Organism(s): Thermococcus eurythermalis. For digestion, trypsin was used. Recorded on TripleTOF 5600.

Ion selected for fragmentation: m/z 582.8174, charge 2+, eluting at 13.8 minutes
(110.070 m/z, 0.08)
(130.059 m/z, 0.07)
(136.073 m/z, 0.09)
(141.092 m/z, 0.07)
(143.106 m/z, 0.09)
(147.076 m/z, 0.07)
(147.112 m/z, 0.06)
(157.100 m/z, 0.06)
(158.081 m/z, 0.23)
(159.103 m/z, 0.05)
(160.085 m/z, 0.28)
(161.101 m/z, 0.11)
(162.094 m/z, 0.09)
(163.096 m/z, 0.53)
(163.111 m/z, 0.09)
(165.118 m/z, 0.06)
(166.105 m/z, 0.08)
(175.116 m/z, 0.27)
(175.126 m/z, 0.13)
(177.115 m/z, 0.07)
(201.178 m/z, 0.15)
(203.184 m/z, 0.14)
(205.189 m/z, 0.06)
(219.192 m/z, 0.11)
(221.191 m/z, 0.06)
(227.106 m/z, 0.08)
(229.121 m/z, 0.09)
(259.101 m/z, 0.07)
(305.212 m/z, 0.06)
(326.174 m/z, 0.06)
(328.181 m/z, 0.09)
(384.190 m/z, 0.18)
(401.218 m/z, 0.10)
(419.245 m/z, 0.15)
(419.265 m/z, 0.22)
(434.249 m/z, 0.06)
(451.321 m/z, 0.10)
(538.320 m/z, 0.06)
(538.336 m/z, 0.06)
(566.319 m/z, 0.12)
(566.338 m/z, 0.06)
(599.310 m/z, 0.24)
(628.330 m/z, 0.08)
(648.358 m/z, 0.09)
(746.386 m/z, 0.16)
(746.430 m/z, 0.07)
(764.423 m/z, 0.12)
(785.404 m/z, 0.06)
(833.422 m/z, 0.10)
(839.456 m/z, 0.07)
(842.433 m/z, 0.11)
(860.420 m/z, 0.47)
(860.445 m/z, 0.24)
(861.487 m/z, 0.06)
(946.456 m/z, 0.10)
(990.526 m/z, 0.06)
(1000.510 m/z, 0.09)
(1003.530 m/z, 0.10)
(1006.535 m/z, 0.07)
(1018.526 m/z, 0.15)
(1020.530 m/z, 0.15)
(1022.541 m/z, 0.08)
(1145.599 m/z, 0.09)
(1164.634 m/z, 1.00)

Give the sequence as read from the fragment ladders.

The precursor ion at m/z 582.8174 carries charge 2+, so its neutral mass is 1163.620 Da.

y series, read from the C-terminus, starting from water plus a proton (19.018):
y1 175.116: +156.098 = R
y3 401.218: +226.102 = a gap (could be E + P, in either order)
y5 599.310: +198.092 = a gap (could be P + T, in either order)
y6 746.386: +147.076 = F
Interval from the last y ion to the full peptide (MH+): 418.24 = N with the terminal +304.21

From the N-terminus, the b series, with one proton (1.007) as its origin:
b2 566.319: +565.312 = a gap (could be F + N, after taking off the terminal +304.21, in either order)
b4 764.423: +198.104 = a gap (could be P + T, in either order)
b5 861.487: +97.064 = P
b6 990.526: +129.039 = E
Mass difference, last b ion to MH+ minus H2O: 156.09 = R

These singly charged ions give only part of the sequence: [iTRAQ8plex]-NF<gap 198.104>PER.

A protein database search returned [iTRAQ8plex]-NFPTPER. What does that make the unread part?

- PT: calculated 198.100, observed 198.104
Peptide mass: 1163.624 Da (calculated).

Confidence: 0.98
Peak annotations: 175.116 = y1, 305.212 = whole tag, 384.190 = y3-NH3, 401.218 = y3, 538.336 = a2, 566.319 = b2, 599.310 = y5, 746.386 = y6, 764.423 = b4, 861.487 = b5, 990.526 = b6, 1164.634 = p